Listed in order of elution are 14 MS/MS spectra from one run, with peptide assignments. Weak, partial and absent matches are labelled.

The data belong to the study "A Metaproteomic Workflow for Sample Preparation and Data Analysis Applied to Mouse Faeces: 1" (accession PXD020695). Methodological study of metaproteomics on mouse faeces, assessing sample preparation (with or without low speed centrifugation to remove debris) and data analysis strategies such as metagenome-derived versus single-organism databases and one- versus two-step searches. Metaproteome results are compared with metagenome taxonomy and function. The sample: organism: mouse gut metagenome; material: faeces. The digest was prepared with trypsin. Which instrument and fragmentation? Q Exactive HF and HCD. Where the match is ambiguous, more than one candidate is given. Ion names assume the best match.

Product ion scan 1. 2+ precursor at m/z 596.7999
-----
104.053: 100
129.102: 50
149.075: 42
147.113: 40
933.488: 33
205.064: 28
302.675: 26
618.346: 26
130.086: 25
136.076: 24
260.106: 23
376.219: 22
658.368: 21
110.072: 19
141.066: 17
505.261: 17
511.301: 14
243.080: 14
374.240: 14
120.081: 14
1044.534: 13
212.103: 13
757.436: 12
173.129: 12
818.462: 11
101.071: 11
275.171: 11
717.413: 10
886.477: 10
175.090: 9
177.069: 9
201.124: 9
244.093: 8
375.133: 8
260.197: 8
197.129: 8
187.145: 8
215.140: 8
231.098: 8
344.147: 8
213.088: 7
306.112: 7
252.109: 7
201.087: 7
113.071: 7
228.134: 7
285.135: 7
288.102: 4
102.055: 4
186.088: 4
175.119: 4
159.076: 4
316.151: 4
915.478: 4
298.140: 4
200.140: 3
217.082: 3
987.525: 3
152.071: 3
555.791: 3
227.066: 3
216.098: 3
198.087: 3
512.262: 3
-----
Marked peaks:
147.113,y(1)
260.197,y(2)
374.240,y(3)
511.301,y(4)
658.368,y(5)
757.436,y(6)
886.477,y(7)
987.525,y(8)
205.064,b(2)
306.112,b(3)
129.102,y(1)-H2O
130.086,y(1)-NH3
141.066,b(2)-CH4SO
288.102,b(3)-H2O
177.069,a(2)
512.262,FHNL internal
102.055,E immonium
104.053,M immonium
110.072,H immonium
120.081,F immonium
Shortlist:
1. M[+15.9949]GTEVFHNLK as its M+1 isotope [almost certain, 99%]
Chemical formula: C52H82N14O16S | Share of listed intensity explained: 46% | Bonds covered: 8 of 9 | Observed mass: 1191.585 Da (M+1 peak) | Order taken from the database: M1-G2

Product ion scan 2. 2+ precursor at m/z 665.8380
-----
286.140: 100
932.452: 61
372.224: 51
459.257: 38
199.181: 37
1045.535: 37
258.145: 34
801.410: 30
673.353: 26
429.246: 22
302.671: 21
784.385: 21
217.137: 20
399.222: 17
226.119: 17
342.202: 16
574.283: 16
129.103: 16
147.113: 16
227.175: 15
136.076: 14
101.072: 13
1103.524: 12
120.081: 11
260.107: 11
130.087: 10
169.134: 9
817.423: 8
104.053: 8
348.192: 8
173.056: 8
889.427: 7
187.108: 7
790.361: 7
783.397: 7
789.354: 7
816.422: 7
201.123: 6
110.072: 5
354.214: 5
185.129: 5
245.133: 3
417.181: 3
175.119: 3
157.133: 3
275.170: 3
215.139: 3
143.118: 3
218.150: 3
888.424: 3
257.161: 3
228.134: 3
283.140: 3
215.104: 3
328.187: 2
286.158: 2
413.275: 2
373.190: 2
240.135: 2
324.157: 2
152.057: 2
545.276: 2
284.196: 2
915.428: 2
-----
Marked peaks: no assignments
Shortlist: unidentified
Observed mass: 1329.661 Da

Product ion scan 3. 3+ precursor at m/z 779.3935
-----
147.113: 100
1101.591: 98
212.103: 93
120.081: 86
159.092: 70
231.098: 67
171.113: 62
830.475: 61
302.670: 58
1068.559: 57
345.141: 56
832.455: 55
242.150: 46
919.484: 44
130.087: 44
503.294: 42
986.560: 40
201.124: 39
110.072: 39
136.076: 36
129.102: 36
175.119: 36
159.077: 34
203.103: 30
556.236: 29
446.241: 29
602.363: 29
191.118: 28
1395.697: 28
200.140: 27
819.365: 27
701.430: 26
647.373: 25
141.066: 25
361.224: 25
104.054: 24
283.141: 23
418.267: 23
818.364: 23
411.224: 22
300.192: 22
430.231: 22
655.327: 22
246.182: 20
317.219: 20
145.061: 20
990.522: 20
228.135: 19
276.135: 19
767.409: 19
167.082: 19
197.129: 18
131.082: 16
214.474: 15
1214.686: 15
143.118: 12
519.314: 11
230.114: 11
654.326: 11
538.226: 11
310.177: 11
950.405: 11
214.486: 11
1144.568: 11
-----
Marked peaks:
147.113,y(1)
246.182,y(2)
317.219,y(3)
418.267,y(4)
519.314,y(5)
647.373,y(6)
832.455,y(8)
919.484,y(9)
990.522,y(10)
171.113,b(2)
242.150,b(3)
446.241,b(5)
129.102,y(1)-H2O
130.087,y(1)-NH3
300.192,y(3)-NH3
201.124,y(4)-NH3 2+
143.118,a(2)
212.103,AGT-H2O internal
230.114,AGT internal
276.135,GAF internal
283.141,PNA internal
345.141,AGTD internal
556.236,PNAGTD internal
120.081,F immonium
Shortlist:
1. IGAFGLTEPNAGTDASGQQTTAVK as its M+2 isotope [highly likely, 90%]
2. IGAFGLTEPN[+0.9840]AGTDASGQQTTAVK as its M+1 isotope [less likely, 10%]
Chemical formula: C99H160N28O37 | Share of listed intensity explained: 44% | Bonds covered: 12 of 23 | Observed mass: 2335.159 Da (M+2 peak) | Order taken from the database: I1-G2, F4-G5, L6-D14, G17-Q18

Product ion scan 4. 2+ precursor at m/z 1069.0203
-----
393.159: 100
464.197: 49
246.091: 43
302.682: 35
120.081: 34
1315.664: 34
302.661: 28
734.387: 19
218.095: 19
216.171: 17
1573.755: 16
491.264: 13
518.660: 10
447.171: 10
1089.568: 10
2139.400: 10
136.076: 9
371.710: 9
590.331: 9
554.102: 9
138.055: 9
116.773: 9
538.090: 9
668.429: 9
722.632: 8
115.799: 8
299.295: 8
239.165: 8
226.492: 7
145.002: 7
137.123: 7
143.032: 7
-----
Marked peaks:
491.264,y(4)
590.331,y(5)
734.387,y(7)
1089.568,y(11)
1315.664,y(13)
1573.755,y(16)
246.091,b(2)
393.159,b(3)
464.197,b(4)
447.171,b(4)-NH3
218.095,a(2)
120.081,F immonium
Shortlist:
1. NMFAVGSNPEAANVSGVNVMK as its M+1 isotope [highly likely, 90%]
Chemical formula: C90H146N26O30S2 | Share of listed intensity explained: 61% | Bonds covered: 9 of 20 | Observed mass: 2136.026 Da (M+1 peak) | Order taken from the database: N1-M2, G6-N8, P9-E10, A11-V14, S15-G16, N18-K21

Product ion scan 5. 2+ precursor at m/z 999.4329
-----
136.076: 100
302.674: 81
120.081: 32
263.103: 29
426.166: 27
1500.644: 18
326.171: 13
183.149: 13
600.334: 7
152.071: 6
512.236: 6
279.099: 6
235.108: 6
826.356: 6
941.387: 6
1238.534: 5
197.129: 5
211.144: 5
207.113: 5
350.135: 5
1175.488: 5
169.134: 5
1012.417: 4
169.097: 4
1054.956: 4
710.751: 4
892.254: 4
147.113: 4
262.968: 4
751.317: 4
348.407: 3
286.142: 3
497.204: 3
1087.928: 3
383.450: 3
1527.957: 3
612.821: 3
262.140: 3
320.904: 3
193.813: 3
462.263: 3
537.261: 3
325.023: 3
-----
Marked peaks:
147.113,y(1)
262.140,y(2)
512.236,y(4)
826.356,y(7)
941.387,y(8)
1012.417,y(9)
1175.488,y(10)
1500.644,y(13)
263.103,b(2)
426.166,b(3)
497.204,b(4)
235.108,a(2)
169.097,AP internal
183.149,PL-CO internal
211.144,PL internal
279.099,DY internal
326.171,PLD internal
350.135,DYA internal
120.081,F immonium
136.076,Y immonium
Shortlist:
1. FDYAPLDYADAQDSYDK as its M+1 isotope [almost certain, 99%]
Chemical formula: C90H121N19O33 | Share of listed intensity explained: 64% | Bonds covered: 10 of 16 | Observed mass: 1996.851 Da (M+1 peak) | Order taken from the database: F1-D2, P5-D7, A11-D13, S14-Y15

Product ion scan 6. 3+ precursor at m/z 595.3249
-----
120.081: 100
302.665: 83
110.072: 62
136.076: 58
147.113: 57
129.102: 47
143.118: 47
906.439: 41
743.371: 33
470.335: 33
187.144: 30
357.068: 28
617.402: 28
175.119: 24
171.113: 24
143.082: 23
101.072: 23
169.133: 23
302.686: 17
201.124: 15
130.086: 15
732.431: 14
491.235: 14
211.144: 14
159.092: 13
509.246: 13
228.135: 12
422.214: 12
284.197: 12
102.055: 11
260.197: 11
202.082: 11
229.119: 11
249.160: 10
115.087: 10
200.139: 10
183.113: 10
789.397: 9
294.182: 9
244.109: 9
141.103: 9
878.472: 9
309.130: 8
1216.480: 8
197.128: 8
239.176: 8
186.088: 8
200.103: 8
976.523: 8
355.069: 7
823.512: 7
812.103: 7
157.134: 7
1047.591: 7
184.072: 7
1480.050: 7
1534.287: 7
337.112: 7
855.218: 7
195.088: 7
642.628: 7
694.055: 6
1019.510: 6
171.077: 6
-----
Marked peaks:
147.113,y(1)
260.197,y(2)
187.144,y(3) 2+
470.335,y(4)
617.402,y(5)
195.088,b(2)
309.130,b(3)
422.214,b(4)
509.246,b(5)
129.102,y(1)-H2O
130.086,y(1)-NH3
491.235,b(5)-H2O
302.665,b(6)-H2O 2+
110.072,H immonium
120.081,F immonium
Shortlist:
1. HGNLSIDSDNLFPIIK as its M+1 isotope [almost certain, 98%]
Chemical formula: C80H127N21O25 | Share of listed intensity explained: 43% | Bonds covered: 9 of 15 | Observed mass: 1782.953 Da (M+1 peak) | Order taken from the database: H1-G2, I6-L11

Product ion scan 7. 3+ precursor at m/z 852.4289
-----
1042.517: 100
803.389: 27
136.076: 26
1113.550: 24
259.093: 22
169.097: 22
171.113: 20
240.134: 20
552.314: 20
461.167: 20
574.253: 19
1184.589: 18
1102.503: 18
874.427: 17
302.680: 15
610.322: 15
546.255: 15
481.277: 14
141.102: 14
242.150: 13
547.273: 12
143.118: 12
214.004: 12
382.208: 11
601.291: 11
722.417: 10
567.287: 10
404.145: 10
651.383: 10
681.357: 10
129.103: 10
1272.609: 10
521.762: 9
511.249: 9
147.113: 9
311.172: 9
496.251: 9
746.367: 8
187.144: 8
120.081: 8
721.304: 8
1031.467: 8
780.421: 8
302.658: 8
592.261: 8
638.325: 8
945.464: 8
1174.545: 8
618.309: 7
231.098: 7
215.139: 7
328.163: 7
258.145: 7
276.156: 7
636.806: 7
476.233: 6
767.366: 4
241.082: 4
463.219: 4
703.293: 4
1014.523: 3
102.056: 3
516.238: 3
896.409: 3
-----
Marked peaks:
147.113,y(1)
276.156,y(2)
476.233,y(4)
547.273,y(5)
618.309,y(6)
746.367,y(8)
1042.517,y(12)
521.762,y(12) 2+
1113.550,y(13)
1184.589,y(14)
259.093,b(2)
592.261,b(5)
721.304,b(6)
1031.467,b(10)
1102.503,b(11)
1272.609,b(13)
129.103,y(1)-H2O
258.145,y(2)-H2O
241.082,b(2)-H2O
404.145,b(3)-H2O
461.167,b(4)-H2O
574.253,b(5)-H2O
703.293,b(6)-H2O
102.056,a(1)
231.098,a(2)
141.102,PA-CO internal
143.118,GI-CO internal
169.097,PA internal
171.113,GI internal
240.134,PAA internal
242.150,AAV internal
311.172,PAAA internal
382.208,PAAAA internal
463.219,EYGI internal
481.277,PAAAAV internal
136.076,Y immonium
Shortlist:
1. EEYGIEPAAAAVAVAAGPAAGAAAAEEK [more likely than not, 70%]
2. other [less likely, 30%]
Observed mass: 2554.265 Da

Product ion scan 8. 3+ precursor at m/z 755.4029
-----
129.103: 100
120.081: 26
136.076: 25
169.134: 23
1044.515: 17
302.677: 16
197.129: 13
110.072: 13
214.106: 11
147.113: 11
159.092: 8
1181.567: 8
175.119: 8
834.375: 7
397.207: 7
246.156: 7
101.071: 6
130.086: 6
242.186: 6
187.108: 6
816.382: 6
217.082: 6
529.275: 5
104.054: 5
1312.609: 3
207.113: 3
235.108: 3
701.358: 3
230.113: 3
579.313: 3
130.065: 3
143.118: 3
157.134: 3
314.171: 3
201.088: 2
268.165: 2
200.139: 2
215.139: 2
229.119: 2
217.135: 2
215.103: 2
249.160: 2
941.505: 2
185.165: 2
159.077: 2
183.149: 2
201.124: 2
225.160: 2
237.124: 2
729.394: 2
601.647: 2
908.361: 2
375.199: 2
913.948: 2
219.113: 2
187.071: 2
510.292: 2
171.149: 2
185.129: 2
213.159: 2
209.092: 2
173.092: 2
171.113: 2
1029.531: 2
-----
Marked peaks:
175.119,y(1)
246.156,y(2)
375.199,y(3)
834.375,y(7)
1044.515,y(9)
1181.567,y(10)
1312.609,y(11)
242.186,b(2)
225.160,b(2)-NH3
104.054,M immonium
110.072,H immonium
159.092,W immonium
Shortlist:
1. LKPVAELSIMHPISWADEAR as its M+1 isotope [highly likely, 90%]
Chemical formula: C102H163N27O29S | Share of listed intensity explained: 20% | Bonds covered: 8 of 19 | Observed mass: 2263.187 Da (M+1 peak) | Order taken from the database: L1-K2, P3-I9, P12-I13, S14-D17

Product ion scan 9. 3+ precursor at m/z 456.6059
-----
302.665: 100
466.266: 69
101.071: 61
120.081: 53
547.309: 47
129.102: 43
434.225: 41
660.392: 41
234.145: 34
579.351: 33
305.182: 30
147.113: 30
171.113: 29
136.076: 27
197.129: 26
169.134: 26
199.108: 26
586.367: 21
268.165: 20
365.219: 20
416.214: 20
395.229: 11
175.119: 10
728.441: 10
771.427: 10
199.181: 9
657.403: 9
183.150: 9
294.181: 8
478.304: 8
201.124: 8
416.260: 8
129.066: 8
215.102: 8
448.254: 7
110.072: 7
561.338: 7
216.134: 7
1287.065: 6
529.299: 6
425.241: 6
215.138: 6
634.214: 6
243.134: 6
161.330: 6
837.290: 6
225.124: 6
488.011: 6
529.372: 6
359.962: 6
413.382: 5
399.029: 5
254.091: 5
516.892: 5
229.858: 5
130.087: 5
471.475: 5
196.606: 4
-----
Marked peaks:
147.113,y(1)
234.145,y(2)
305.182,y(3)
434.225,y(4)
547.309,y(5)
660.392,y(6)
199.108,b(2)
395.229,b(4)
466.266,b(5)
579.351,b(6)
129.102,y(1)-H2O
130.087,y(1)-NH3
216.134,y(2)-H2O
416.214,y(4)-H2O
529.299,y(5)-H2O
771.427,y(7)-NH3
448.254,b(5)-H2O
561.338,b(6)-H2O
171.113,a(2)
268.165,a(3)
169.134,PV-CO internal
197.129,PV internal
215.138,LE-CO internal
225.124,LE-H2O internal
243.134,LE internal
294.181,PPV internal
365.219,PPVA internal
478.304,PPVAI internal
101.071,Q immonium
Shortlist:
1. TPPVAIQLLEASK as its M+1 isotope [almost certain, 99%]
Chemical formula: C62H107N15O19 | Share of listed intensity explained: 65% | Bonds covered: 10 of 12 | Observed mass: 1366.796 Da (M+1 peak) | Order taken from the database: T1-P2, P3-V4

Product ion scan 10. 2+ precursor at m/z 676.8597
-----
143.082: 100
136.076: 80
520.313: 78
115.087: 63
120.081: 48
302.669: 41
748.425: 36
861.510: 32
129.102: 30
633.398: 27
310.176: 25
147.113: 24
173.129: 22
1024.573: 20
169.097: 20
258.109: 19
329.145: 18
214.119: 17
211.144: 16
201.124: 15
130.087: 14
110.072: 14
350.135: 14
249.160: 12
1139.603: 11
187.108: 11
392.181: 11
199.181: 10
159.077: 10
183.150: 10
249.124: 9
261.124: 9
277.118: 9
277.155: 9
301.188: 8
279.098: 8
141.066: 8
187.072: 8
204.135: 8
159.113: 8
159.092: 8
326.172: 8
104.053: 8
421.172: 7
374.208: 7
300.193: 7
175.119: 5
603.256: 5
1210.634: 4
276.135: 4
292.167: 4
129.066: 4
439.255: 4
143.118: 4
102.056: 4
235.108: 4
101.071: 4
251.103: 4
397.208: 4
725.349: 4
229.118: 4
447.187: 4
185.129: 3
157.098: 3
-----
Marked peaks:
147.113,y(1)
310.176,y(2)
520.313,y(4)
633.398,y(5)
748.425,y(6)
861.510,y(7)
1024.573,y(8)
1139.603,y(9)
1210.634,y(10)
143.082,b(2)
214.119,b(3)
329.145,b(4)
129.102,y(1)-H2O
130.087,y(1)-NH3
292.167,y(2)-H2O
115.087,a(2)
159.077,AN[+0.9840]-CO internal
183.150,LP-CO internal
187.072,AN[+0.9840] internal
201.124,LD-CO internal
211.144,LP internal
229.118,LD internal
249.160,YL-CO internal
251.103,N[+0.9840]Y-CO internal
258.109,AAN[+0.9840] internal
277.155,YL internal
279.098,N[+0.9840]Y internal
326.172,DLP internal
350.135,AN[+0.9840]Y internal
374.208,PLY internal
392.181,N[+0.9840]YL internal
421.172,AAN[+0.9840]Y internal
439.255,LDLP internal
136.076,Y immonium
Shortlist:
1. AAAN[+0.9840]YLDLPLYK [almost certain, 99%]
Chemical formula: C64H97N13O19 | Share of listed intensity explained: 72% | Bonds covered: 9 of 11 | Observed mass: 1351.705 Da | Order taken from the database: P9-L10

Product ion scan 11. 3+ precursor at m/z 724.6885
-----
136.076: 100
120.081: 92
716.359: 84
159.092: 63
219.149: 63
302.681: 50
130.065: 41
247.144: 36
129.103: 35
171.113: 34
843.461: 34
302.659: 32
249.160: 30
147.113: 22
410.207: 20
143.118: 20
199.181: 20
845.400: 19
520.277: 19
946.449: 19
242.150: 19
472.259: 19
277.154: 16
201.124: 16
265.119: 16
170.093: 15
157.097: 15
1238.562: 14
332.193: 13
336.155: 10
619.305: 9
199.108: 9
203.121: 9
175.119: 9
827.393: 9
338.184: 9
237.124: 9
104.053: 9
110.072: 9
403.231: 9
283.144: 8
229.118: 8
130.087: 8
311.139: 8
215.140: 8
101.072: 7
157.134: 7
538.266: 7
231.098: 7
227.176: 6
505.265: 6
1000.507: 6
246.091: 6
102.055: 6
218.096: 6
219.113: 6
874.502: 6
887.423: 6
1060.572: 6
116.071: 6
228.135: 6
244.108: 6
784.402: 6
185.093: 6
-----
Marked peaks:
147.113,y(1)
332.193,y(3)
403.231,y(4)
619.305,y(6)
716.359,y(7)
845.400,y(8)
946.449,y(9)
247.144,b(2)
410.207,b(3)
784.402,b(7)
129.103,y(1)-H2O
130.087,y(1)-NH3
201.124,y(2)-NH3
827.393,y(8)-H2O
219.149,a(2)
157.097,VG internal
171.113,PT-CO internal
185.093,PS internal
199.108,PT internal
228.135,VGA internal
231.098,TE internal
244.108,GW internal
283.144,YF-CO internal
311.139,YF internal
102.055,E immonium
120.081,F immonium
136.076,Y immonium
159.092,W immonium
Shortlist:
1. FVYFVGAPTGWTEPSEANAK as its M+1 isotope [almost certain, 99%]
Chemical formula: C102H143N23O30 | Share of listed intensity explained: 59% | Bonds covered: 10 of 19 | Observed mass: 2171.044 Da (M+1 peak) | Order taken from the database: F1-V2, F4-A7, P8-W11, S15-E16, N18-A19

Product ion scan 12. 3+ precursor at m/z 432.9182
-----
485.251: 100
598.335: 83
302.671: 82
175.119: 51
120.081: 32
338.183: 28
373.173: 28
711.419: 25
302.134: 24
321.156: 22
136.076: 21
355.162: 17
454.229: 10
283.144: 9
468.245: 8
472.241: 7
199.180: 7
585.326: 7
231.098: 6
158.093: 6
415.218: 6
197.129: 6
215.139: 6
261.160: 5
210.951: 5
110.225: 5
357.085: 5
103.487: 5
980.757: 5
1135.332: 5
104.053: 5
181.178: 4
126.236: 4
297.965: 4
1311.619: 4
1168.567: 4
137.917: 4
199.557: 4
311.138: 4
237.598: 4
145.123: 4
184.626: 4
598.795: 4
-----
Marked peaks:
175.119,y(1)
338.183,y(2)
485.251,y(3)
598.335,y(4)
711.419,y(5)
215.139,b(2)
415.218,b(4)
585.326,b(6)
158.093,y(1)-NH3
321.156,y(2)-NH3
197.129,b(2)-H2O
468.245,b(5)-H2O
231.098,TE internal
261.160,LF internal
283.144,FY-CO internal
302.134,TEA internal
311.138,FY internal
373.173,TEAA internal
120.081,F immonium
136.076,Y immonium
Shortlist:
1. ITEAAVLLFYR as its M+1 isotope [almost certain, 99%]
Chemical formula: C62H98N14O16 | Share of listed intensity explained: 70% | Bonds covered: 7 of 10 | Observed mass: 1295.733 Da (M+1 peak) | Order taken from the database: I1-T2, E3-A4, A5-V6

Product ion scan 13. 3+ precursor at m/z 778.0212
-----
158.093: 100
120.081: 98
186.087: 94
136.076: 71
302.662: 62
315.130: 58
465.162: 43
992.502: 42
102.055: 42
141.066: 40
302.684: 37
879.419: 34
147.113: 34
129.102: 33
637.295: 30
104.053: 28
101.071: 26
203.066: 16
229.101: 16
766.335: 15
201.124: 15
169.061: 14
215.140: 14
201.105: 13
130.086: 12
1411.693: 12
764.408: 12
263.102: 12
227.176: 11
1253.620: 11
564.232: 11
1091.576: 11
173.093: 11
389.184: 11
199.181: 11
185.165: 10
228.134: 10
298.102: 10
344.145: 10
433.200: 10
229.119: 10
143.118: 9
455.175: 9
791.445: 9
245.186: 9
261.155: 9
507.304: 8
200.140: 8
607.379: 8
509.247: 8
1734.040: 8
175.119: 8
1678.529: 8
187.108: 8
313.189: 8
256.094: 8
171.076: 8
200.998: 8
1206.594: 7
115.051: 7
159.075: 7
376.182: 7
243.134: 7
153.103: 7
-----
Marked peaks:
147.113,y(1)
507.304,y(4)
764.408,y(6)
1253.620,y(10)
1411.693,y(12)
186.087,b(2)
315.130,b(3)
129.102,y(1)-H2O
130.086,y(1)-NH3
169.061,b(2)-NH3
298.102,b(3)-NH3
158.093,a(2)
344.145,LDD internal
101.071,Q immonium
102.055,E immonium
104.053,M immonium
120.081,F immonium
Shortlist:
1. NAELDDMMGTFNEVQEGFRK as its M+1 isotope [highly likely, 90%]
Chemical formula: C98H151N27O35S2 | Share of listed intensity explained: 45% | Bonds covered: 7 of 19 | Observed mass: 2331.042 Da (M+1 peak) | Order taken from the database: N1-A2, L4-M8, G9-T10, F11-V14, Q15-E16, G17-R19

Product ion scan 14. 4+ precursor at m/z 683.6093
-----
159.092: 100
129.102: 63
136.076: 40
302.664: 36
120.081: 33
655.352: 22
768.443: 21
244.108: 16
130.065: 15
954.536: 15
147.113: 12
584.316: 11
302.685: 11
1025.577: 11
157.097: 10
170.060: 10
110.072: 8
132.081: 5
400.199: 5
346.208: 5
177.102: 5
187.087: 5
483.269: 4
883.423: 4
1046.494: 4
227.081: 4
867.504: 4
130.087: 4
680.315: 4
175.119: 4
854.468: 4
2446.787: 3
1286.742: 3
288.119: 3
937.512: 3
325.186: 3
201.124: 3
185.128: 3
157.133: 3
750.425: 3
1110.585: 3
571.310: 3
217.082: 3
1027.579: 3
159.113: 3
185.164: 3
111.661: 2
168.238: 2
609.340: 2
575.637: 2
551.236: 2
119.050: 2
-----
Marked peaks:
147.113,y(1)
346.208,y(3)
483.269,y(4)
584.316,y(5)
655.352,y(6)
768.443,y(7)
867.504,y(8)
954.536,y(9)
1025.577,y(10)
157.097,b(2)
400.199,b(4)
130.087,y(1)-NH3
750.425,y(7)-H2O
937.512,y(9)-NH3
129.102,a(2)
157.133,LA-CO internal
185.128,LA internal
244.108,WG internal
288.119,GTE internal
325.186,PGAV internal
110.072,H immonium
120.081,F immonium
136.076,Y immonium
159.092,W immonium
Shortlist:
1. GVWGFN[+0.9840]GTERPGAVYLASVLATHAQK as its M+1 isotope [more likely than not, 80%]
2. GVWGFNGTERPGAVYLASVLATHAQK as its M+2 isotope [less likely, 10%]
Observed mass: 2730.408 Da (M+1 peak)